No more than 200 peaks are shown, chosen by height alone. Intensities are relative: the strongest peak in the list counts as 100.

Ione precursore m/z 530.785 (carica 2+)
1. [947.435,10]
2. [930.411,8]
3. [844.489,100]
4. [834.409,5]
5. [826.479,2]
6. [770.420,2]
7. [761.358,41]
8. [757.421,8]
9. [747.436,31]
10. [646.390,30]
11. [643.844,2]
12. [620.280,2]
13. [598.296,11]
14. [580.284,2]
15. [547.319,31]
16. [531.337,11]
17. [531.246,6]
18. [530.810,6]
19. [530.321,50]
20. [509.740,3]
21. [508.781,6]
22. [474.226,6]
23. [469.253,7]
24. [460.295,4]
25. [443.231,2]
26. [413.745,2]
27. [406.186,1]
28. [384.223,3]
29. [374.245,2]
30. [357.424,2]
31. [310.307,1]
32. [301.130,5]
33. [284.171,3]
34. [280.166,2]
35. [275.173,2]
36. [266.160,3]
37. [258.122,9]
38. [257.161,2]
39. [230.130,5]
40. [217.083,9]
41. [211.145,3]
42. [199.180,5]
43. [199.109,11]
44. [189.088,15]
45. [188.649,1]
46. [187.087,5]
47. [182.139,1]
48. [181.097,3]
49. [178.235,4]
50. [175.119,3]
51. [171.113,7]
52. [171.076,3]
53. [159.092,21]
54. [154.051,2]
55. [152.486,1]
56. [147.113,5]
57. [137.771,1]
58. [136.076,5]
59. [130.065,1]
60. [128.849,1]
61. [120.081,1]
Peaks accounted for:
y1+ 175.119
y5+ 547.319
y6+ 646.390
y7+ 747.436
y8+ 844.489
b2+ 217.083
y8-H2O+ 826.479
y8-H2O++ 413.745
a2+ 189.088
PT-CO internal 171.113
PT-H2O internal 181.097
PT internal 199.109
Assignment: SEPTVSTALR
Confidence: 99%
Alternatives: none close
Intensity explained: 46%
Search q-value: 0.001
Protein's organism: Trichoplusia ni

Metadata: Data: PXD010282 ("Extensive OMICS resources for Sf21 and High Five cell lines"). The study covers Spodoptera frugiperda and Trichoplusia ni. Conditions of this sample: strain: High Five; material: cells; extract: tryptic peptides, high pH reversed-phase prefractionated; method: MaxQuant Andromeda peak list, HCD FTMS. The proteins were cleaved with trypsin. Peaks come from MaxQuant's processed lists, in which most multiply charged fragments are given as 1+.